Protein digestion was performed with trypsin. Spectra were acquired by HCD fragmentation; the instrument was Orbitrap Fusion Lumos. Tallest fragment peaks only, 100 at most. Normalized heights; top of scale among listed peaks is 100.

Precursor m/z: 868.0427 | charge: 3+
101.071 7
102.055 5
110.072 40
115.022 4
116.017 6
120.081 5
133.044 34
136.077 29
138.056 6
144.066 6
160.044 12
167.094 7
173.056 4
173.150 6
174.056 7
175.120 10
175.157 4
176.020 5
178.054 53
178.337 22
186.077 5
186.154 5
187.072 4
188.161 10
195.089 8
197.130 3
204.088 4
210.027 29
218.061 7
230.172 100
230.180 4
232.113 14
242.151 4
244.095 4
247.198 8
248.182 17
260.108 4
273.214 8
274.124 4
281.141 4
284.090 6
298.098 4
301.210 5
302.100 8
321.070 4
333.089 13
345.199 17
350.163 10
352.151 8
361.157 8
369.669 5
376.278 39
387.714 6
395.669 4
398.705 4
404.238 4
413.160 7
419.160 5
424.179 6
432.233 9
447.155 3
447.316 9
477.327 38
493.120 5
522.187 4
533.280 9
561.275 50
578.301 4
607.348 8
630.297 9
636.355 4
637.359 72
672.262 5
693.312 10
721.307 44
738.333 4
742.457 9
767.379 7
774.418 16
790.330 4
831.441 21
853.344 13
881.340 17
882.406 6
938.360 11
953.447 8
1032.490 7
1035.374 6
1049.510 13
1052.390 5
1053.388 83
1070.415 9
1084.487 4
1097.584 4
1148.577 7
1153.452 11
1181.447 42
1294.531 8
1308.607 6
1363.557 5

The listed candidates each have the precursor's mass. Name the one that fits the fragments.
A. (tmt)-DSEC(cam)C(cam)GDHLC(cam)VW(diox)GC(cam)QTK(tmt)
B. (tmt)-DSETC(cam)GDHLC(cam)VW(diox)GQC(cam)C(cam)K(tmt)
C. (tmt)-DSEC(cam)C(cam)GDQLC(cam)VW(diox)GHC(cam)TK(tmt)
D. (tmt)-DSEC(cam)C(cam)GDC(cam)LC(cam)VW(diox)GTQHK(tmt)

The peptide is (tmt)-DSEC(cam)C(cam)GDQLC(cam)VW(diox)GHC(cam)TK(tmt) (C). Ion types: b and y; matched: 9 for A, 4 for B, 18 for C and 8 for D.

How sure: 0.90
Ions assigned: y1 376.278; y2 477.327; y3 637.359; y4 774.418; y4(2+) 387.714; y5 831.441; y6 1049.510; y7 1148.577; y8 1308.607; b1 345.199; b2 432.233; b3 561.275; b4 721.307; b5 881.340; b6 938.360; b7 1053.388; b8 1181.447; b9 1294.531; y6-NH3 1032.490; b7-H2O 1035.374; a2 404.238; a3 533.280; a4 693.312; a5 853.344; a8 1153.452; int GH-CO 167.094; int GD 173.056; int GH 195.089; int C(cam)G 218.061; int C(cam)V-CO 232.113; int QL 242.151; int DQ 244.095; int C(cam)V 260.108; int LC(cam) 274.124; int HC(cam) 298.098; int C(cam)C(cam) 321.070; int C(cam)GD 333.089; int W(diox)GH 413.160; int C(cam)C(cam)GD 493.120; imm Q 101.071; imm E 102.055; imm H 110.072; imm C(cam) 133.044; cleaved tag 230.172